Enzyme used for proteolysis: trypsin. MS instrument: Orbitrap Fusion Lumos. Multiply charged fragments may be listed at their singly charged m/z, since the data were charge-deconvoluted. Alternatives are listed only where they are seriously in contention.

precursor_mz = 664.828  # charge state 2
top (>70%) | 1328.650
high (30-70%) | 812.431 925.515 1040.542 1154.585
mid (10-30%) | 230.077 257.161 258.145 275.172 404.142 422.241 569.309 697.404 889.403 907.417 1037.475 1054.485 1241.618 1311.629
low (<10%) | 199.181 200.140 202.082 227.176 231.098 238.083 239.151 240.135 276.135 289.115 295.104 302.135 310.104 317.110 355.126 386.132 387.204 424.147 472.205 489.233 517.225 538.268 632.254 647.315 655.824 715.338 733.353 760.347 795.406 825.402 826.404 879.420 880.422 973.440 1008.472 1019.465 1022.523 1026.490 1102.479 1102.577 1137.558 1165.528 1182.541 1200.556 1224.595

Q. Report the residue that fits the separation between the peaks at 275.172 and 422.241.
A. The difference is 147.069, which corresponds to phenylalanine (F), residue mass 147.068.

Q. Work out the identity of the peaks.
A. 275.172 y(2) +QK, 422.241 y(3) +F, 569.309 y(4) +F, 697.404 y(5) +K, 812.431 y(6) +D, 925.515 y(7) +L, 1040.542 y(8) +D, 1154.585 y(9) +N, 1241.618 y(10) +S, 289.115 b(3) +SSN, 404.142 b(4) +D, 517.225 b(5) +L, 632.254 b(6) +D, 760.347 b(7) +K, 907.417 b(8) +F, 1054.485 b(9) +F, 1182.541 b(10) +Q, 257.161 y(2)-H2O, 258.145 y(2)-NH3, 795.406 y(6)-NH3, 1022.523 y(8)-H2O, 1137.558 y(9)-NH3, 1224.595 y(10)-NH3, 386.132 b(4)-H2O, 889.403 b(8)-H2O, 1165.528 b(10)-NH3, 489.233 a(5), 879.420 a(8), 1026.490 a(9), 655.824 parent-H2O++, 1328.650 parent, 202.082 SN internal, 230.077 ND internal, 276.135 FQ internal, 317.110 SND internal, 538.268 DKFF internal

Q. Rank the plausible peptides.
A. SSNDLDKFFQK
How sure: high, 99%
Runners-up: nothing close

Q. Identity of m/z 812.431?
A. What appears at m/z 812.431 is y(6), namely the last 6 residues (DKFFQK), charge 1+.

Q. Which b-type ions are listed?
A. b3, b4, b5, b6, b7, b8, b9 and b10.

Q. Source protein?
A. Nucleoporin NUP49/NSP49 (NUP49, Q02199), residues 365 to 375.